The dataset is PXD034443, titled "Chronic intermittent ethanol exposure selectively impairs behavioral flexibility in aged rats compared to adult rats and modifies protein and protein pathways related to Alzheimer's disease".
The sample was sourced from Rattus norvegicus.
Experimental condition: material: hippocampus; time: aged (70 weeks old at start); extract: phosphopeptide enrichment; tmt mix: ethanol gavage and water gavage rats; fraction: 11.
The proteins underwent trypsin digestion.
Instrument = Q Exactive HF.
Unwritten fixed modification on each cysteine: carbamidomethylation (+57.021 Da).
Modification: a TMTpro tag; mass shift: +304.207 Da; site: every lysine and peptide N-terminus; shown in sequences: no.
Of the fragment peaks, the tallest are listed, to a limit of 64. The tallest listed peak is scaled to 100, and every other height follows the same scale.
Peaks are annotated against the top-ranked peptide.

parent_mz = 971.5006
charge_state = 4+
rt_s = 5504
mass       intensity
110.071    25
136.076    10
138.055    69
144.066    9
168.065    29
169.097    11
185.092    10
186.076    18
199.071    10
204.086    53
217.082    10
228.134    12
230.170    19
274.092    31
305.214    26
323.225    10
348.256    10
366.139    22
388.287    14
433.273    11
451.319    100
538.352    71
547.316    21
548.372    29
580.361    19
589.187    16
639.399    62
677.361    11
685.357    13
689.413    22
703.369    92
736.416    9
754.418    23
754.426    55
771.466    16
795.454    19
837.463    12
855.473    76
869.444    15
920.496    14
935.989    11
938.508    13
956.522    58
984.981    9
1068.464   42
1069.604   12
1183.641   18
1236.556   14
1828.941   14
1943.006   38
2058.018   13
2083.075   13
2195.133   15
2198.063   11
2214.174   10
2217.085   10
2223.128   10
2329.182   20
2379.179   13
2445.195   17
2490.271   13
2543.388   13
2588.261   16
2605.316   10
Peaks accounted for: 185.09 (int. PS), 199.07 (int. TD-H2O), 217.08 (int. TD), 228.13 (int. LN), 305.21 (cleaved tag), 433.27 (b1), 451.32 (y1), 538.35 (y2), 547.32 (b2), 639.40 (y3), 703.37 (b4-H3PO4), 736.42 (y4-H2O), 754.43 (y4), 837.46 (y5-H2O), 855.47 (y5), 938.51 (y6-H2O), 956.52 (y6), 1069.60 (y7), 1183.64 (y8), 1828.94 (b11), 2198.06 (b15-NH3)
Peptide matches:
1. QNSS(ph)PPSSLNKNNSAIDSGINLTTDTSK (moderate)
2. QNS(ph)SPPSSLNKNNSAIDSGINLTTDTSK (very low)
Protein's organism: Rattus norvegicus
Precursor neutral mass: 3881.973 Da